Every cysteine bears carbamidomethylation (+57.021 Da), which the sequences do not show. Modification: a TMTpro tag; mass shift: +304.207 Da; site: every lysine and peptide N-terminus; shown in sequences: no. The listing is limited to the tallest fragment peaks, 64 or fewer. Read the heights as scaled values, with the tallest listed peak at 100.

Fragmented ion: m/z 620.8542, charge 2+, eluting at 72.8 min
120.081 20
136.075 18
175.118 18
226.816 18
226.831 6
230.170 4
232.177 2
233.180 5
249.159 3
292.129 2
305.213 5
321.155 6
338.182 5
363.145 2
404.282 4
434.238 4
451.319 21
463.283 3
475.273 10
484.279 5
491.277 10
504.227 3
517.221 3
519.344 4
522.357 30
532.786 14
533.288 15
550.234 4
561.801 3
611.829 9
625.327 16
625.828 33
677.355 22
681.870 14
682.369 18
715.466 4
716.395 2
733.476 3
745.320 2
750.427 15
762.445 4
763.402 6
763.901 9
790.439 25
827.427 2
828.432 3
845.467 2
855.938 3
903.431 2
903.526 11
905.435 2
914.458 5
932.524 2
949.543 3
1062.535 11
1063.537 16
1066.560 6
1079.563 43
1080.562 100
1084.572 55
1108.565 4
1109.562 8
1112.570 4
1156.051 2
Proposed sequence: GEWLLYR
Confidence: 98%
Close rivals: -
Molecular formula: C53[13C]7H90N12[15N]2O14 | Calculated mass: 1239.6936 Da | Bond coverage: 5 of 6 | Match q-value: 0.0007 | Observed mass: 1239.694 Da | Order taken from the database: G1-E2
Ion assignments: 790.439 b4; 677.355 b3; 175.118 y1; 136.075 imm. Y; 750.427 y5; 903.526 b5; 491.277 b2; 321.155 y2-NH3; 338.182 y2; 305.213 tag ion; 434.238 y3-NH3; 762.445 a4; 463.283 a2

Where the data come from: Proteins were digested with trypsin. Spectrometer: Orbitrap Fusion Lumos.